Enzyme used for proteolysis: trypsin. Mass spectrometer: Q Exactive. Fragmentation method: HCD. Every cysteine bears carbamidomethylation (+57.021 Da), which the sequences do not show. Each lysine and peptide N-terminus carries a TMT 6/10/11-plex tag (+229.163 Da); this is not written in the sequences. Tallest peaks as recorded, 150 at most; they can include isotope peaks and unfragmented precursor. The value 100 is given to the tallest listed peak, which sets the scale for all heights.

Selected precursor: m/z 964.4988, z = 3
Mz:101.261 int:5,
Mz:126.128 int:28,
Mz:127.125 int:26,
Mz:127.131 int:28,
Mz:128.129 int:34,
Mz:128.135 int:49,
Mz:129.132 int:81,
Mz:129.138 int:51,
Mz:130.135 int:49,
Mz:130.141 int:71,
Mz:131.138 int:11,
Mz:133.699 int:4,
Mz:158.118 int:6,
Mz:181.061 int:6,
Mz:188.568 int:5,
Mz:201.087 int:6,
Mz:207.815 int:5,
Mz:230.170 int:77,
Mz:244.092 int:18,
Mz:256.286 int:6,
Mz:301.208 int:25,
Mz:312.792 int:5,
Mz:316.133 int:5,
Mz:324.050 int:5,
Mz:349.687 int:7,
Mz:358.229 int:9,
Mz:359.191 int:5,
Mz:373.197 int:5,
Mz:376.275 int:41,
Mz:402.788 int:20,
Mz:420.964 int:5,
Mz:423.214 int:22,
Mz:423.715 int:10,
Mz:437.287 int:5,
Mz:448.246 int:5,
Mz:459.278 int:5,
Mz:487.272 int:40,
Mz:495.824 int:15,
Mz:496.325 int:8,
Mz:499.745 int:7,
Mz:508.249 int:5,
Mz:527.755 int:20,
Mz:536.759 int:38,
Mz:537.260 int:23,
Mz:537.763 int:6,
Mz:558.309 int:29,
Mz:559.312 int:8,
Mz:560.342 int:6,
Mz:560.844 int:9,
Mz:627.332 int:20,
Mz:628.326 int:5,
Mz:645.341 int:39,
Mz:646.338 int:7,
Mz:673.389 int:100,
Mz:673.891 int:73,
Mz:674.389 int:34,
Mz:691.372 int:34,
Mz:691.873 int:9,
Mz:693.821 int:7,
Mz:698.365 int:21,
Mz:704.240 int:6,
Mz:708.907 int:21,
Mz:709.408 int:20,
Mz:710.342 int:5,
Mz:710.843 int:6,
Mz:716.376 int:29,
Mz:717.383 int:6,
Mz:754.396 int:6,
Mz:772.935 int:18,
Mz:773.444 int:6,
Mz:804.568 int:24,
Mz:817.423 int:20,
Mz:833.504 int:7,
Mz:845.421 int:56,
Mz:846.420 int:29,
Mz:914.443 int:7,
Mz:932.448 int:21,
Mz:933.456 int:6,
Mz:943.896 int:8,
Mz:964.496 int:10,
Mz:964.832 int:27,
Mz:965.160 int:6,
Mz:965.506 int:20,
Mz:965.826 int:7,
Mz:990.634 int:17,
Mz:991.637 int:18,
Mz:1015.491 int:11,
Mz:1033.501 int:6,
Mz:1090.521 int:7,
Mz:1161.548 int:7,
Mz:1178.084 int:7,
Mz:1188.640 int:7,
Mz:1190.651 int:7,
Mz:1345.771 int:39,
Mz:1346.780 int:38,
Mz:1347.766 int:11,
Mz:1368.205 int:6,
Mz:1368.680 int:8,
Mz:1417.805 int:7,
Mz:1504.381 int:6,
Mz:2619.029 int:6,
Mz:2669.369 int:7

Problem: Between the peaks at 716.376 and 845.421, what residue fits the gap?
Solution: Difference 129.045, in line with glutamate (E) (residue mass 129.043).

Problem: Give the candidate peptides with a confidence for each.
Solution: AGEASAESTGAADGAAPEEGEAKK 0.99

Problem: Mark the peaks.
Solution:
tag reporter: 126.128
tag reporter: 127.125
tag reporter: 127.131
tag reporter: 128.129
tag reporter: 128.135
tag reporter: 129.132
tag reporter: 129.138
tag reporter: 130.135
tag reporter: 130.141
tag reporter: 131.138
int(EA): 201.087
tag ion: 230.170
int(ADG): 244.092
b1: 301.208
b2: 358.229
y1: 376.275
y3^2+: 402.788
a3: 459.278
b3: 487.272
y5^2+: 495.824
y5^2+ isotope: 496.325
b4: 558.309
b4 isotope: 559.312
y6^2+: 560.342
b5-18: 627.332
b5: 645.341
y8^2+: 673.389
y8^2+ isotope: 673.891
y8^2+ 2nd isotope: 674.389
b6-18: 698.365
y9^2+: 708.907
y9^2+ isotope: 709.408
b6: 716.376
b6 isotope: 717.383
y11^2+: 772.935
y3: 804.568
a7: 817.423
b7: 845.421
b7 isotope: 846.420
b8-18: 914.443
b8: 932.448
b8 isotope: 933.456
precursor^3+: 964.496
precursor^3+ isotope: 964.832
precursor^3+ 2nd isotope: 965.160
y5: 990.634
y5 isotope: 991.637
b9-18: 1015.491
b9: 1033.501
b10: 1090.521
b11: 1161.548
y8: 1345.771
y8 isotope: 1346.780

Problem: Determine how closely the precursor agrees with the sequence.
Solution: We calculate m/z 964.4994, so the error is -0.7 ppm.